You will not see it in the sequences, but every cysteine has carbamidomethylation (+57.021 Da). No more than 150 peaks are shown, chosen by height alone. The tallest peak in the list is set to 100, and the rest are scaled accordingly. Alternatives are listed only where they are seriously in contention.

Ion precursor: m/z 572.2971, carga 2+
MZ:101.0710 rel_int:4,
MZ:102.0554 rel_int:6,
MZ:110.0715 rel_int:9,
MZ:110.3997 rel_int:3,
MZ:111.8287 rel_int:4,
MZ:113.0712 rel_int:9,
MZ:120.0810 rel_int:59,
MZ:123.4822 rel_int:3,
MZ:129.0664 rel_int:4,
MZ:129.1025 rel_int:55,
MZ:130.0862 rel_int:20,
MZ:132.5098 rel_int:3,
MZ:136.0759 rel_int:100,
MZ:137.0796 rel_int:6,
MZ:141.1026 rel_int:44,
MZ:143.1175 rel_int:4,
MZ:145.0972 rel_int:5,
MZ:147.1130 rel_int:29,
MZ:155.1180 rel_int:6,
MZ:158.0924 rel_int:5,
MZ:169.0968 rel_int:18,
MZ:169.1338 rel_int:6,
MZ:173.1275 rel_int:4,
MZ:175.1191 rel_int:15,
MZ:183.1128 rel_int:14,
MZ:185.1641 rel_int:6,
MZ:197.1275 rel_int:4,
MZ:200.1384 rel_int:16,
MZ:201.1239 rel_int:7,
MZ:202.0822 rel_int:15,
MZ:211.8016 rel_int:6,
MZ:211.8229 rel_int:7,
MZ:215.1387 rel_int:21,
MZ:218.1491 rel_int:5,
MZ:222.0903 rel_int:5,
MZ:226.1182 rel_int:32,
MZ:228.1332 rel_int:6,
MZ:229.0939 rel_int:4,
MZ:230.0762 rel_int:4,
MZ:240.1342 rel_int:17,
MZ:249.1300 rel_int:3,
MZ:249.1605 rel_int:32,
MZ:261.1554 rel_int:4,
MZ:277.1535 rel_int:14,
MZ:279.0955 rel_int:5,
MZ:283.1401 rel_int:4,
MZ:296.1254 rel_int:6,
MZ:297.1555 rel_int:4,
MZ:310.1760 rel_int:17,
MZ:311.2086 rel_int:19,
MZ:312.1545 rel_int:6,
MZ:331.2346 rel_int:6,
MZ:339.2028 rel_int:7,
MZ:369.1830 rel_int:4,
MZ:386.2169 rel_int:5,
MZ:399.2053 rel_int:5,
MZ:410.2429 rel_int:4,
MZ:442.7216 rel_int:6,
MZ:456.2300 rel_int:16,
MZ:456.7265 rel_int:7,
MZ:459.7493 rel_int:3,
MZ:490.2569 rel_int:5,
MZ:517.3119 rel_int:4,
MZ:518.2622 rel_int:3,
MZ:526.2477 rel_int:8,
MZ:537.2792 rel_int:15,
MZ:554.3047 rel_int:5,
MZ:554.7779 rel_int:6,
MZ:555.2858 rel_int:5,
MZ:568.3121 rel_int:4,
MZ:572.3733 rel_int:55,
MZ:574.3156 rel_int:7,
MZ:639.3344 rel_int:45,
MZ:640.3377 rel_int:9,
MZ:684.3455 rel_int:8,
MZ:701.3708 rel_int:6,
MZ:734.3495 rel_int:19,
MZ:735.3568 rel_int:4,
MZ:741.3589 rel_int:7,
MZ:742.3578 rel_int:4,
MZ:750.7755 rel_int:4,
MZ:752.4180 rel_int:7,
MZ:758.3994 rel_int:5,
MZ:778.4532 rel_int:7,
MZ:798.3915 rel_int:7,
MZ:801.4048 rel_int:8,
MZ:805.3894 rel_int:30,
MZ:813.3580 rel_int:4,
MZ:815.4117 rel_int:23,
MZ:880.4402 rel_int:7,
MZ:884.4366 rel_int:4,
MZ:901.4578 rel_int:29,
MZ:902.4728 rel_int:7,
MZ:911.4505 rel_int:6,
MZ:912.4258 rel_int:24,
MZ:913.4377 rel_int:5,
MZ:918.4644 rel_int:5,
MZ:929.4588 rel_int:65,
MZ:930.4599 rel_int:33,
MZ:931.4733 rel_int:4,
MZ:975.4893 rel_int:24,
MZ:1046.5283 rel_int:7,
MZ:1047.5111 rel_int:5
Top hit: PAGLACAGDLAK
Estimated confidence: 99%
Matched intensity: 30%
From protein: Glutamate synthase (aspB1, Q18C58)
Position in protein: 149-160
Specificity: one end was not made by the enzyme
Residues whose order the peaks leave open: A7-D9
Fragment matches: 129.10 is y1-H2O | 130.09 is y1-NH3 | 141.10 is a2 | 147.11 is y1 | 169.10 is b2 | 200.14 is y2-H2O | 201.12 is y2-NH3 | 218.15 is y2 | 226.12 is b3 | 311.21 is a4 | 331.23 is y3 | 339.20 is b4 | 410.24 is b5 | 574.32 is y6 | 734.35 is y7 | 735.36 is y7 M+1 | 805.39 is y8 | 813.36 is b9 | 901.46 is y9-NH3 | 918.46 is y9 | 975.49 is y10 | 1046.53 is y11

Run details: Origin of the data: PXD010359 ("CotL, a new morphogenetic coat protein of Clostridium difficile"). Sampled organism(s): Clostridioides difficile 630. Protein cleavage by trypsin. Mass spectrometer Q Exactive HF, fragmentation HCD.